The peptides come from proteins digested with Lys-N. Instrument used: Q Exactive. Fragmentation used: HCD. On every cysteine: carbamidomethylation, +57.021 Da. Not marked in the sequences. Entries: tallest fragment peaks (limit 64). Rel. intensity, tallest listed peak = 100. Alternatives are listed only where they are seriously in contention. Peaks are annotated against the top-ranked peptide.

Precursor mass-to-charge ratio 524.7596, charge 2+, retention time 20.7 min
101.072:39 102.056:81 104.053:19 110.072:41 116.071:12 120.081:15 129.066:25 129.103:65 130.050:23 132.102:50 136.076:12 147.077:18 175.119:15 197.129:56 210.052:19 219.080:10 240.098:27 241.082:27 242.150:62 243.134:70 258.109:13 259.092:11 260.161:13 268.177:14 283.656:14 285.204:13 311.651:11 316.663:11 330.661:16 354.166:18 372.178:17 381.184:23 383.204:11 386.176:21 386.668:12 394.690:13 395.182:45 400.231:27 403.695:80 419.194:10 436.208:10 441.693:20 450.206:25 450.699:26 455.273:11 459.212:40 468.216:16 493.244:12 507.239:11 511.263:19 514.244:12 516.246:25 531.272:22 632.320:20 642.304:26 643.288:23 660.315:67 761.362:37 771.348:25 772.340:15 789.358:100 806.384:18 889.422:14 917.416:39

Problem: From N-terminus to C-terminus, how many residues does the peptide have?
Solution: The peptide is 8 residues long.

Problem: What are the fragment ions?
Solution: 132.10: y1 +I, 260.16: y2 +Q, 285.20: b2 +KR, 400.23: b3 +D, 531.27: b4 +M, 660.32: b5 +E, 330.66: b5²⁺, 789.36: b6 +E, 395.18: b6²⁺, 917.42: b7 +Q, 459.21: b7²⁺, 242.15: y2-H2O, 243.13: y2-NH3, 372.18: y3-NH3, 268.18: b2-NH3, 383.20: b3-NH3, 514.24: b4-NH3, 642.30: b5-H2O, 643.29: b5-NH3, 771.35: b6-H2O, 386.18: b6-H2O²⁺, 386.67: b6-NH3²⁺, 450.21: b7-H2O²⁺, 450.70: b7-NH3²⁺, 632.32: a5, 761.36: a6, 889.42: a7, 516.25: parent-NH3²⁺, 240.10: internal EQ-H2O, 241.08: internal EE-H2O, 258.11: internal EQ, 259.09: internal EE, 101.07: immonium Q, 102.06: immonium E, 104.05: immonium M

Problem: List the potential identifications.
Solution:
1) KRDMEEQI: 99%

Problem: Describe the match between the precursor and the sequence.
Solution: The expected m/z is 524.7582, making the error +2.6 ppm.